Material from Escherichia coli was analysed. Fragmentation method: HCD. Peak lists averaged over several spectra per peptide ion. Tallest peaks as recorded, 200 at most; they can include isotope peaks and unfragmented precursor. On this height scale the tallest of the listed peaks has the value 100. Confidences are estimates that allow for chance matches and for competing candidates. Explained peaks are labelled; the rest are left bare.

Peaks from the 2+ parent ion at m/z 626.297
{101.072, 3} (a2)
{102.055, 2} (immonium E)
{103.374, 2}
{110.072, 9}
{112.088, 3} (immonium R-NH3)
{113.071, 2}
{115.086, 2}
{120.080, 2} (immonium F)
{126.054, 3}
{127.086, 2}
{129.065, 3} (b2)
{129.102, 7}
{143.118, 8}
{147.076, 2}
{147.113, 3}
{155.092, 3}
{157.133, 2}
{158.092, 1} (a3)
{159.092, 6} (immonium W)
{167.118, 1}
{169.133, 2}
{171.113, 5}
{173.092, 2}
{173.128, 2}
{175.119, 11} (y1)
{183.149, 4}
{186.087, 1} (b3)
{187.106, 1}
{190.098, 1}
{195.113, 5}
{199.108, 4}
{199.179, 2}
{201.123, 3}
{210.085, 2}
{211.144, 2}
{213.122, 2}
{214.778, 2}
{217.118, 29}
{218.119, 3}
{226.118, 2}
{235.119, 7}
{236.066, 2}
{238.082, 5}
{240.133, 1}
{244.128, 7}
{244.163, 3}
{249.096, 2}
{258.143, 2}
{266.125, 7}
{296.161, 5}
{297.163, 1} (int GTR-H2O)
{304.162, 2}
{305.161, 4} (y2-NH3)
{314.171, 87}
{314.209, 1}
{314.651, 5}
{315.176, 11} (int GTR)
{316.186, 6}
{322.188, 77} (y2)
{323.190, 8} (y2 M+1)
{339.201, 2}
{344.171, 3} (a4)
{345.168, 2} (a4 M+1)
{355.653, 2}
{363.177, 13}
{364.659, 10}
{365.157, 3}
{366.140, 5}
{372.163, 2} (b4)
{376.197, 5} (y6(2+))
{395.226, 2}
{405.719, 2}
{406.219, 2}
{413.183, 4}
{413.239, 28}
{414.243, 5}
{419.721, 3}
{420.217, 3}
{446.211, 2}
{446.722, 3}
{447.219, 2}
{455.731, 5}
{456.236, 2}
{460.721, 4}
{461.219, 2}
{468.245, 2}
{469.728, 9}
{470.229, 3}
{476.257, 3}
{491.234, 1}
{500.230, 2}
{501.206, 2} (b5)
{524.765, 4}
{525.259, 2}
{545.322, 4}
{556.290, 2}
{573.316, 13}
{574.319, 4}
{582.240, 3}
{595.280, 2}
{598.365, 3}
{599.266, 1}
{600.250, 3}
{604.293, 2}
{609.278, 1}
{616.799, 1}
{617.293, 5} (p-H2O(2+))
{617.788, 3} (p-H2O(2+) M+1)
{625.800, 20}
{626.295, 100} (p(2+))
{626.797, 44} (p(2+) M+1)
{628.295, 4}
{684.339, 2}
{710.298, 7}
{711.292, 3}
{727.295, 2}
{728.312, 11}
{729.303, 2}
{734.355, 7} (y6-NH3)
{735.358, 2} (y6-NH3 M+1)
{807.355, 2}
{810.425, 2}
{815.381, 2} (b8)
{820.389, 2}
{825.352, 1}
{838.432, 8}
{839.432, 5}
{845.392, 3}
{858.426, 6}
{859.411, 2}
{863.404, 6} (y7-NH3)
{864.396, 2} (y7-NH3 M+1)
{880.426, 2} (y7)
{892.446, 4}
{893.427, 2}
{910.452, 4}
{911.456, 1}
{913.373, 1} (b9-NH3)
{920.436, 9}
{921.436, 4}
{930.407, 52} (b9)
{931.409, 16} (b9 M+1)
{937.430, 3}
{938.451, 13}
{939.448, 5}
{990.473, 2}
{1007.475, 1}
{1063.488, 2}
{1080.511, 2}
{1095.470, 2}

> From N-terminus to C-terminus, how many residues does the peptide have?
Residues: 11.

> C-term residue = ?
Arginine, i.e. R.

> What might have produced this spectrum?
AGGWEGTRDFR
Confidence: near certain, 98%

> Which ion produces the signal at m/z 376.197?
m/z 376.197 corresponds to y6(2+), i.e. the last 6 residues (GTRDFR), charge 2+.

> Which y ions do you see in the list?
y1, y2, y6 and y7.

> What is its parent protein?
Flavohemoprotein (hmp, P24232), residues 146 to 156.

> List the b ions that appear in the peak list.
b2, b3, b4, b5, b8 and b9.